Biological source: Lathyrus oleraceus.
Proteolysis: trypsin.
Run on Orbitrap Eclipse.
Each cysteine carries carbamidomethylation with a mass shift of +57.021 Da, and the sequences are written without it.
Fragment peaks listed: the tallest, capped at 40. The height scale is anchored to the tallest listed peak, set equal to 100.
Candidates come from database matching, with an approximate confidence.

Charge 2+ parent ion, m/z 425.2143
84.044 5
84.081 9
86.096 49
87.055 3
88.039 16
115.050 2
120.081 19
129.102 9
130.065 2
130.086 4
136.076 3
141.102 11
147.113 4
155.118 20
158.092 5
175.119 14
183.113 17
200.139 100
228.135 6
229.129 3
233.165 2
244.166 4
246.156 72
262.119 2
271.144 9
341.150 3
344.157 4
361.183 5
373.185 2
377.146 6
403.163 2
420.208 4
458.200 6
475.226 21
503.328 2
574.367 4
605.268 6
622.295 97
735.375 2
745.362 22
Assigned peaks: imm. L/I at 86.096; a1 at 87.055; imm. D at 88.039; imm. F at 120.081; y1-NH3 at 158.092; y1 at 175.119; a2 at 200.139; b2 at 228.135; y2-NH3 at 229.129; y2 at 246.156; FN internal at 262.119; y3-NH3 at 344.157; y3 at 361.183; FND internal at 377.146; y4-NH3 at 458.200; y4 at 475.226; y5-NH3 at 605.268; y5 at 622.295; y6 at 735.375
Peptide: NIFNDAR
Confidence: 0.99
Close rivals: none found
PTMs: none
Formula: C36H56N12O12
Theoretical neutral mass: 848.4141 Da
Protein: Aspartate aminotransferase (KIW84_060753, A0A9D4W2A0)
Neutral mass: 848.414 Da
Stretches of unproven order: none